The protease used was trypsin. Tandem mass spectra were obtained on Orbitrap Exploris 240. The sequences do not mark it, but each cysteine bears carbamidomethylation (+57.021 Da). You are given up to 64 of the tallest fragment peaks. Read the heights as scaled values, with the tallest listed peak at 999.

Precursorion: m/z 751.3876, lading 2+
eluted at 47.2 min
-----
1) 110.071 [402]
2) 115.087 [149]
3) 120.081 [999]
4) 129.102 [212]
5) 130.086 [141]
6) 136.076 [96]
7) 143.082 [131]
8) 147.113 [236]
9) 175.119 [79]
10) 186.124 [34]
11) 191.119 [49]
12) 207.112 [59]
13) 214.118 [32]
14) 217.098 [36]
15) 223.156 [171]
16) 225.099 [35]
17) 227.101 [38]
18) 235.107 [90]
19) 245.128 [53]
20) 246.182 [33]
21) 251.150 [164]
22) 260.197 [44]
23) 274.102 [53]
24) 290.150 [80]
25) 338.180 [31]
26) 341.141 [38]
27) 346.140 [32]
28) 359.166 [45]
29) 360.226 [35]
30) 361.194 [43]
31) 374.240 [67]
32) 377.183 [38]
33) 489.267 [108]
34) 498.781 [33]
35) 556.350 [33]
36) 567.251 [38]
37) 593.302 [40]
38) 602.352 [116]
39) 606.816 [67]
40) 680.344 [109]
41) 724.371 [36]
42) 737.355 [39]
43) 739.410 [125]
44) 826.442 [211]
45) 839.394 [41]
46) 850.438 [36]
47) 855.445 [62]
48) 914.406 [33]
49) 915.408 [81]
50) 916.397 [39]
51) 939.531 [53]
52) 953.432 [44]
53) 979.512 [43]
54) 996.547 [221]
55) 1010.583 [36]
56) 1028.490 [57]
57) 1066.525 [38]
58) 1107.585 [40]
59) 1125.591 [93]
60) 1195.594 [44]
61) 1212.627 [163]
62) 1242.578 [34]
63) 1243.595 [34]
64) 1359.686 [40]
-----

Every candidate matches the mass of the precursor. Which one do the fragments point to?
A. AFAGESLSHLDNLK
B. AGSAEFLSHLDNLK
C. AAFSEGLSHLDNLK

Answer: C
The number of matched b and y ions is 12 for A, 9 for B and 19 for C.

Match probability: 99%
Annotation: 147.113 y1; 260.197 y2; 374.240 y3; 489.267 y4; 602.352 y5; 739.410 y6; 826.442 y7; 939.531 y8; 996.547 y9; 498.781 y9++; 1125.591 y10; 1212.627 y11; 606.816 y11++; 1359.686 y12; 680.344 y12++; 143.082 b2; 290.150 b3; 377.183 b4; 1242.578 b12; 129.102 y1-H2O; 130.086 y1-NH3; 979.512 y9-NH3; 1107.585 y10-H2O; 1195.594 y11-NH3; 115.087 a2; 207.112 internal-FS-CO; 217.098 internal-FS-H2O; 223.156 internal-HL-CO; 225.099 internal-SH; 235.107 internal-FS; 251.150 internal-HL; 274.102 internal-SEG; 338.180 internal-LSH; 110.071 Imm-H; 120.081 Imm-F